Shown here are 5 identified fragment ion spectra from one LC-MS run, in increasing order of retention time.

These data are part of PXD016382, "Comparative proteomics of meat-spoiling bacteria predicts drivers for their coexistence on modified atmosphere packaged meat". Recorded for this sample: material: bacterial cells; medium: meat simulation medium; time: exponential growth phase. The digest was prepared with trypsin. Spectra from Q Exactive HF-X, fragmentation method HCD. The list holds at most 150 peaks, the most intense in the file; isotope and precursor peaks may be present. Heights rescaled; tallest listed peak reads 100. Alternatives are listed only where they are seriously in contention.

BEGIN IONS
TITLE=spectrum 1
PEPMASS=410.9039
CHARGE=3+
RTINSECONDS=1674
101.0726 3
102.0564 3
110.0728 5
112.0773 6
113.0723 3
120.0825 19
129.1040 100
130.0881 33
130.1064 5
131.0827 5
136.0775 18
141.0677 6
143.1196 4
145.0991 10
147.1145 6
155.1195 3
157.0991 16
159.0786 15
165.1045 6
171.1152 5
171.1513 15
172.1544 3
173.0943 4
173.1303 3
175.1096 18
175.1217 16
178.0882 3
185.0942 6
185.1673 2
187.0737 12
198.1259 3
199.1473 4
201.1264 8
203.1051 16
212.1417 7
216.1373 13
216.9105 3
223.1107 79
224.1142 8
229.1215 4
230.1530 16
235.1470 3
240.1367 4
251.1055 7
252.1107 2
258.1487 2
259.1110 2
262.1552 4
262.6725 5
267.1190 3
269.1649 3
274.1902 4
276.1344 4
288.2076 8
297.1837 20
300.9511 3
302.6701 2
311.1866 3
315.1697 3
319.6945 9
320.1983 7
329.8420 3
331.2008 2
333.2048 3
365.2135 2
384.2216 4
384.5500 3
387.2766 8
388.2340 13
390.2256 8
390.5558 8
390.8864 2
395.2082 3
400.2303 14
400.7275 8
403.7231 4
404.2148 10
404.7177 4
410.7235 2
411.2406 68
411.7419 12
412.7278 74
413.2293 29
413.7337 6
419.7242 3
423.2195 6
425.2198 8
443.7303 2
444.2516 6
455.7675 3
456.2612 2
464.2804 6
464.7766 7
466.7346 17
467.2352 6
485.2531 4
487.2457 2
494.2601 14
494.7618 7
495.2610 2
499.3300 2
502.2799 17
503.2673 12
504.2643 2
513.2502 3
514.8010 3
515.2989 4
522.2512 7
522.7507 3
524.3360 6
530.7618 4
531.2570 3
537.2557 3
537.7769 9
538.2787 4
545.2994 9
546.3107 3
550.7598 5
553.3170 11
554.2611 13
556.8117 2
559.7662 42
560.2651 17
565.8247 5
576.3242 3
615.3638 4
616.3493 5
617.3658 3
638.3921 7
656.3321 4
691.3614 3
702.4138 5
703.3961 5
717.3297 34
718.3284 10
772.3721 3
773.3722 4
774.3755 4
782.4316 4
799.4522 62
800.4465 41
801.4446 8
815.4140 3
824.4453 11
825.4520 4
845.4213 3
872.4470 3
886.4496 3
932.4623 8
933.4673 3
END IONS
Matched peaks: 175.1217: y1 +R, 274.1902: y2 +V, 388.2340: y3 +N, 502.2799: y4 +N, 615.3638: y5 +L, 799.4522: y7 +PS, 400.2303: y7²⁺, 464.2804: y8²⁺ +K, 514.8010: y9²⁺ +T, 203.1051: b2 +TT, 365.2135: b7²⁺, 485.2531: y4-NH3, 782.4316: y7-NH3, 455.7675: y8-NH3²⁺, 556.8117: y10-NH3²⁺, 185.0942: b2-H2O, 175.1096: a2
Likeliest peptide: TTTKPSLNNVR
Confidence: 0.99

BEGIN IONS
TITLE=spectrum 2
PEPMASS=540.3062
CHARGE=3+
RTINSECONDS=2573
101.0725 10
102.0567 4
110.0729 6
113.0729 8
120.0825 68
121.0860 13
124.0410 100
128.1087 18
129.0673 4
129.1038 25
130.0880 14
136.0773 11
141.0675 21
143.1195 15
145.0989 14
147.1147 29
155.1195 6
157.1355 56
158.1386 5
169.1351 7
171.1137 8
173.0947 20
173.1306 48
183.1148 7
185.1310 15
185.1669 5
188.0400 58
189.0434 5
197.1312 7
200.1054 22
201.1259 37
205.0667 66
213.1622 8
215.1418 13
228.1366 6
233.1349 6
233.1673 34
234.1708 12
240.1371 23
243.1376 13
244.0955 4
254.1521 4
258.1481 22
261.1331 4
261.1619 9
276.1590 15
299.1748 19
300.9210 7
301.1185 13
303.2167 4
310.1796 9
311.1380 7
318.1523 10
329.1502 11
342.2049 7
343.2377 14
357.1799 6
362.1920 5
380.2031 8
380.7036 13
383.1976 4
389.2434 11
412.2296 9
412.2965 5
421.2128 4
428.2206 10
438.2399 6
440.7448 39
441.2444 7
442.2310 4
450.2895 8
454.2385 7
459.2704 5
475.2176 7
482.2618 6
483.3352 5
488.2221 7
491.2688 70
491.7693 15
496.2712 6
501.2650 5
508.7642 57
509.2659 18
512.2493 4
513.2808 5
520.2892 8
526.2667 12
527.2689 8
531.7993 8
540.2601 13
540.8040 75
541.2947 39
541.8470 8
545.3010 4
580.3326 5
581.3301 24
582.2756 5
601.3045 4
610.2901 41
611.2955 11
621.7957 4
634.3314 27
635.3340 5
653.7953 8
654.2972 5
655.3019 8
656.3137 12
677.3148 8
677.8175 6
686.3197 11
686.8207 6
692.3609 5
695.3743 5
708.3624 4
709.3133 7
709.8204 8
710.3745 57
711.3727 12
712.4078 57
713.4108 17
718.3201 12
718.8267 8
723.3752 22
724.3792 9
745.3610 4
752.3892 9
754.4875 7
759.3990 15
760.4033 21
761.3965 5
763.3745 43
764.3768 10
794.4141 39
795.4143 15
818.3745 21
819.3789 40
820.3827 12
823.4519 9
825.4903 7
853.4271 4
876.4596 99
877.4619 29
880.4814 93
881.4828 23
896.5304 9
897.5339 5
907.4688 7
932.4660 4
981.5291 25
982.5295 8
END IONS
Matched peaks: 147.1147: y1 +K, 310.1796: y2 +Y, 438.2399: y3 +Q, 610.2901: y5 +GD, 723.3752: y6 +L, 362.1920: y6²⁺, 794.4141: y7 +A, 412.2965: b4, 483.3352: b5 +A, 712.4078: b7 +ND, 825.4903: b8 +I, 896.5304: b9 +A, 129.1038: y1-H2O, 130.0880: y1-NH3, 421.2128: y3-NH3, 233.1673: b5-H2O²⁺, 695.3743: b7-NH3, 101.0725: imm(Q), 136.0773: imm(Y), 611.2955: y5 M+1, 713.4108: b7 M+1, 724.3792: y6 M+1, 795.4143: y7 M+1, 897.5339: b9 M+1
Likeliest peptide: KIAVANDIALGDQYK
Confidence: 0.90
Apparently also in the isolation window: GM(+15.99)LENMLEK [z=2] - 205.0667: b2, 276.1590: y2, 318.1523: b3, 389.2434: y3, 520.2892: y4, 634.3314: y5, 763.3745: y6, 876.4596: y7

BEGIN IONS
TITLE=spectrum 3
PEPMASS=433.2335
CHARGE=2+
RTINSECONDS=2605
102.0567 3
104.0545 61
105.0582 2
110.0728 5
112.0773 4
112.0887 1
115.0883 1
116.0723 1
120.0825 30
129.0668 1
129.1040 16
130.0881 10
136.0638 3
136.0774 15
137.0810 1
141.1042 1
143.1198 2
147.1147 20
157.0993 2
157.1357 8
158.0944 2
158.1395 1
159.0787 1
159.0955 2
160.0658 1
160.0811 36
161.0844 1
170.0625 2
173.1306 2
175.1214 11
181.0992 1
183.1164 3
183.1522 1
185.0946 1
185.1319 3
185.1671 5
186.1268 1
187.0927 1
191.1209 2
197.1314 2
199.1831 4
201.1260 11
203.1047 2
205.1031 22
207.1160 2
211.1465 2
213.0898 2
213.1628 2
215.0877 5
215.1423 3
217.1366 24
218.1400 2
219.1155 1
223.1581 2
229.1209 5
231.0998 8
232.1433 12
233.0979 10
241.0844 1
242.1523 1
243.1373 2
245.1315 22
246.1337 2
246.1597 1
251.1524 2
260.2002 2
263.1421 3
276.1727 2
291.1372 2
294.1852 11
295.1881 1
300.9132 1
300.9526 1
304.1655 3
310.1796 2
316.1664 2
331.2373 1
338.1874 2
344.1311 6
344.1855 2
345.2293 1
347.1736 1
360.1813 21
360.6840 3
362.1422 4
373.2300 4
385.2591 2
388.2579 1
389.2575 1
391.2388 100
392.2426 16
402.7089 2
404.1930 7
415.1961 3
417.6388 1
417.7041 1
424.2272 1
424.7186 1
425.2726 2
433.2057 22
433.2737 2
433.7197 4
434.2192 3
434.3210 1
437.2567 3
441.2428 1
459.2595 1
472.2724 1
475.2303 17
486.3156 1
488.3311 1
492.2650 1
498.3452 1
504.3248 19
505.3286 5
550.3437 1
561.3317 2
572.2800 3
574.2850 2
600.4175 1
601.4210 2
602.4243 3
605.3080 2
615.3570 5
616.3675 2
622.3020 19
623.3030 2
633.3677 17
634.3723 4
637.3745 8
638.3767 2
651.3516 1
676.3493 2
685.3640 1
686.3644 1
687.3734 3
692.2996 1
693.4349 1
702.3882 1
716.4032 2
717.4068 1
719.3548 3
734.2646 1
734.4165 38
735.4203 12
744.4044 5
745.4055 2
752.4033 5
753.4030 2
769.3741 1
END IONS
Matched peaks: 147.1147: y1 +K, 294.1852: y2 +F, 391.2388: y3 +P, 504.3248: y4 +I, 633.3677: y5 +E, 734.4165: y6 +T, 233.0979: b2 +MT, 362.1422: b3 +E, 475.2303: b4 +I, 572.2800: b5 +P, 719.3548: b6 +F, 129.1040: y1-H2O, 130.0881: y1-NH3, 276.1727: y2-H2O, 373.2300: y3-H2O, 486.3156: y4-H2O, 615.3570: y5-H2O, 716.4032: y6-H2O, 215.0877: b2-H2O, 344.1311: b3-H2O, 205.1031: a2, 424.2272: precursor-H2O²⁺, 424.7186: precursor-NH3²⁺, 183.1522: int(IP-CO), 203.1047: int(TE-CO), 211.1465: int(IP), 213.0898: int(TE-H2O), 215.1423: int(EI-CO), 217.1366: int(PF-CO), 231.0998: int(TE), 243.1373: int(EI), 245.1315: int(PF), 344.1855: int(TEI), 441.2428: int(TEIP), 102.0567: imm(E), 104.0545: imm(M), 120.0825: imm(F), 105.0582: imm(M) M+1, 218.1400: int(PF-CO) M+1, 246.1337: int(PF) M+1, 295.1881: y2 M+1, 392.2426: y3 M+1, 505.3286: y4 M+1, 634.3723: y5 M+1, 717.4068: y6-H2O M+1, 735.4203: y6 M+1
Likeliest peptide: MTEIPFK
Confidence: 0.99

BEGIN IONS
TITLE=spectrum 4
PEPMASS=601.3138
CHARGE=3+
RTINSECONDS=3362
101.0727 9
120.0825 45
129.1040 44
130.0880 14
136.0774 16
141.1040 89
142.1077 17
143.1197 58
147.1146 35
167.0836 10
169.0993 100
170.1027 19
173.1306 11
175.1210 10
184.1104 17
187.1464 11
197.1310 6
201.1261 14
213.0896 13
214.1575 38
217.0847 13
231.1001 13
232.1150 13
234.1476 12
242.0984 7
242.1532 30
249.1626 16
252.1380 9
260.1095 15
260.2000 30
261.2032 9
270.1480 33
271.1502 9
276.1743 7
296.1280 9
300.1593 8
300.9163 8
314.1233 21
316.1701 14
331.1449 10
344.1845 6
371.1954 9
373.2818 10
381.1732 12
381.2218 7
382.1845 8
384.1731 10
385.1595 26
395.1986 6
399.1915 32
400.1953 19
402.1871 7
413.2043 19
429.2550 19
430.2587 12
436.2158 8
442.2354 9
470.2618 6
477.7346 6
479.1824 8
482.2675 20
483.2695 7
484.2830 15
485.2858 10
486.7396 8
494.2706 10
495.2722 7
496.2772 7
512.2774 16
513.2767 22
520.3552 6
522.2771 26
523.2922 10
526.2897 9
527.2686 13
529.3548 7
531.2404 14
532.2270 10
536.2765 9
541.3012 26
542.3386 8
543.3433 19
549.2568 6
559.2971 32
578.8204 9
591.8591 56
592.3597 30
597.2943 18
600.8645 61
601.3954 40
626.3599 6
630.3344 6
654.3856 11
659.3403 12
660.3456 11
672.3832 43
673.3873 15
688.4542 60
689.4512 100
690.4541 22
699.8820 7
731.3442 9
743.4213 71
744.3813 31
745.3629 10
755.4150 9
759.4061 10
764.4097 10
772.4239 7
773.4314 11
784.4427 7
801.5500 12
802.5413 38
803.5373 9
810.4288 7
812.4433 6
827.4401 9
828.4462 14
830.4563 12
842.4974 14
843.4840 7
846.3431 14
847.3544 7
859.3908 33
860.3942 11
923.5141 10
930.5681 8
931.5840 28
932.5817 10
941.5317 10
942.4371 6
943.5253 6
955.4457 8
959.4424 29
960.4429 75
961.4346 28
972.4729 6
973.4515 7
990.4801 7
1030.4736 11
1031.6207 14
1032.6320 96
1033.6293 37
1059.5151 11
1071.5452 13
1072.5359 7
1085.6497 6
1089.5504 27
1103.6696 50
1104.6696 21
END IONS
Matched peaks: 147.1146: y1 +K, 234.1476: y2 +S, 381.2218: y3 +F, 482.2675: y4 +T, 597.2943: y5 +D, 859.3908: y7 +DF, 960.4429: y8 +T, 1059.5151: y9 +V, 559.2971: b5, 672.3832: b6 +I, 743.4213: b7 +A, 842.4974: b8 +V, 129.1040: y1-H2O, 130.0880: y1-NH3, 942.4371: y8-H2O, 120.0825: imm(F), 483.2695: y4 M+1, 673.3873: b6 M+1, 860.3942: y7 M+1
Likeliest peptide: KMLADIAVTDFDTFSK
Confidence: 0.99

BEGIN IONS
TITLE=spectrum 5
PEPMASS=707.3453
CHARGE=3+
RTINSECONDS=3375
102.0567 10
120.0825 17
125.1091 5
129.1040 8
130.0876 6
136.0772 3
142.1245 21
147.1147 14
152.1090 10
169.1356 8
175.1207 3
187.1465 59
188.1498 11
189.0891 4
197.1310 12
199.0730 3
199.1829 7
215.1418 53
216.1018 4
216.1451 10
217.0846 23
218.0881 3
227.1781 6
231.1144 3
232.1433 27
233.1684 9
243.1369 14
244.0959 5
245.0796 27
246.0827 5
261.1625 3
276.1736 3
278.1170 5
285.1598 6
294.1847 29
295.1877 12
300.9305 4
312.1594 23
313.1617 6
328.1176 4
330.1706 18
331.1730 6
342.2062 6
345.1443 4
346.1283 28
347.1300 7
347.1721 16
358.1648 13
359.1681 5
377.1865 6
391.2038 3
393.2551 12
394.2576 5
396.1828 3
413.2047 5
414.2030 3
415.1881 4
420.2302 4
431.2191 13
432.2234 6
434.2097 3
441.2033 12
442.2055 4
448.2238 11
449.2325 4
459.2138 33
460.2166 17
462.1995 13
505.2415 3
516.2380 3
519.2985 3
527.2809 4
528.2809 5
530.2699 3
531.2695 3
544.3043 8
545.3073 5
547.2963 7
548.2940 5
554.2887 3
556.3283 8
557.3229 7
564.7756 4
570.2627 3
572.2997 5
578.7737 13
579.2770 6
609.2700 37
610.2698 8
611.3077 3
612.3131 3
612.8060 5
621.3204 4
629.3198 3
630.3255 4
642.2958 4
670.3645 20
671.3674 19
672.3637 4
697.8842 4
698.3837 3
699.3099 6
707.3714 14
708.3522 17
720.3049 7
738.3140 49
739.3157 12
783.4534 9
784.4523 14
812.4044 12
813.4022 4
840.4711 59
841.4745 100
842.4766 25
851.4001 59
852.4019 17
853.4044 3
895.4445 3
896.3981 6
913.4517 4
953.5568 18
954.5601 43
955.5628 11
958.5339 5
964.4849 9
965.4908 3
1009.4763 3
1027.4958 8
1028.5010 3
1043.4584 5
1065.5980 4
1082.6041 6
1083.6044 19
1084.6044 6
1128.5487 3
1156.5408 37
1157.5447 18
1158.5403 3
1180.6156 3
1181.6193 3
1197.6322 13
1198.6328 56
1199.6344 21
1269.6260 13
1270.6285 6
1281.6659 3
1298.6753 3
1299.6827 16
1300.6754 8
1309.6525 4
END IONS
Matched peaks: 175.1207: y1 +R, 232.1433: y2 +G, 347.1721: y3 +D, 462.1995: y4 +D, 609.2700: y5 +F, 738.3140: y6 +E, 851.4001: y7 +I, 964.4849: y8 +I, 261.1625: b2 +LF, 642.2958: b5 +DEH, 812.4044: b7 +GI, 913.4517: b8 +T, 1027.4958: b9 +N, 1156.5408: b10 +E, 578.7737: b10²⁺, 1269.6260: b11 +I, 720.3049: y6-H2O, 895.4445: b8-H2O, 448.2238: b8-H2O²⁺, 1009.4763: b9-H2O, 505.2415: b9-H2O²⁺, 570.2627: b10-NH3²⁺, 233.1684: a2, 1128.5487: a10, 345.1443: int(TNE), 102.0567: imm(E), 120.0825: imm(F), 579.2770: b10²⁺ M+1, 610.2698: y5 M+1, 739.3157: y6 M+1, 813.4022: b7 M+1, 852.4019: y7 M+1, 853.4044: y7 M+2, 965.4908: y8 M+1, 1028.5010: b9 M+1, 1157.5447: b10 M+1, 1158.5403: b10 M+2, 1270.6285: b11 M+1
Likeliest peptide: LFDEHGITNEIIEFDDGR
Confidence: 0.99
Apparently also in the isolation window: LTDELGINYVFK [z=2] - 147.1147: y1, 215.1418: b2, 294.1847: y2, 330.1706: b3, 393.2551: y3, 459.2138: b4, 572.2997: b5, 629.3198: b6, 670.3645: y5, 783.4534: y6, 840.4711: y7, 953.5568: y8, 1082.6041: y9, 1197.6322: y10, 1298.6753: y11